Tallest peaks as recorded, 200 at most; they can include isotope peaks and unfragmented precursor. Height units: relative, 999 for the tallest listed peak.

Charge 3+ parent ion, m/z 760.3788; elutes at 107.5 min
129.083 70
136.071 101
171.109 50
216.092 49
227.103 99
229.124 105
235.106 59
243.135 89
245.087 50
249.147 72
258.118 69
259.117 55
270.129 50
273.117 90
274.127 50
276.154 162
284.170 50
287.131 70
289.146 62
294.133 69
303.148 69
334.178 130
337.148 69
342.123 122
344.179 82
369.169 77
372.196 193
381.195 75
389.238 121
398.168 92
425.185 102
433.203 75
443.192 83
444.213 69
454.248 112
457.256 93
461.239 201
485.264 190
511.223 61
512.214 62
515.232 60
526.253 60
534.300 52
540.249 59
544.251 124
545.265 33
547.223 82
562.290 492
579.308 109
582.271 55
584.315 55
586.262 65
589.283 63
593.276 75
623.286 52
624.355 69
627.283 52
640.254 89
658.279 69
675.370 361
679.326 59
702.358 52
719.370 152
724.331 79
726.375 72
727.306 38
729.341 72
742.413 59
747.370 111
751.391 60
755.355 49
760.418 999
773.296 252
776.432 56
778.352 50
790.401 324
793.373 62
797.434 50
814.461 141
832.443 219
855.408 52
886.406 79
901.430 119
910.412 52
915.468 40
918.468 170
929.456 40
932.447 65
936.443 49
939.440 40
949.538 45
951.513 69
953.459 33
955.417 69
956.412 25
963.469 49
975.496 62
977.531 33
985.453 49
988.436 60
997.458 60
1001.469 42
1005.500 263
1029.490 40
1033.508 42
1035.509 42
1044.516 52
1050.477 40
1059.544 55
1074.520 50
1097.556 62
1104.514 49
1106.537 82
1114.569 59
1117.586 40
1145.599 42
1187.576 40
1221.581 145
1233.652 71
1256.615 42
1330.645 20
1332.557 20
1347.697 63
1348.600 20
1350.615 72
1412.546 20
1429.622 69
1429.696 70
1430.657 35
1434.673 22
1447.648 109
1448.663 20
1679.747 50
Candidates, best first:
1) VAYLSGQIPEDTSQDITGQTR 99%
Formula: C96H155N27O37
Monoisotopic mass: 2278.1077 Da
Error: +3.0 ppm
Intensity explained: 31%
Neutral mass: 2278.115 Da
Stretches of unproven order: V1-A2, L4-S5, G6-Q7, G18-R21
Fragment assignments:
- 562.290: y5
- 675.370: y6
- 790.401: y7
- 1005.500: y9
- 832.443: b8
- 461.239: y4
- 918.468: y8
- 719.370: b7
- 1221.581: y11
- 814.461: b8-18
- 334.178: b3
- 901.430: y8-17
- 1447.648: y13
- 273.117: SGQ internal
- 1106.537: y10
- 724.331: y13^2
- 1350.615: y12
- 287.131: TGQ internal
- 444.213: y4-17
- 1429.622: y13-18
- 534.300: b5
- 702.358: b7-17
- 171.109: b2
- 1256.615: b12-18
- 1430.657: y13-17
- 545.265: y5-17
- 1448.663: y13 13C

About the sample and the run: Digestion was done with trypsin. MS used: TripleTOF 5600.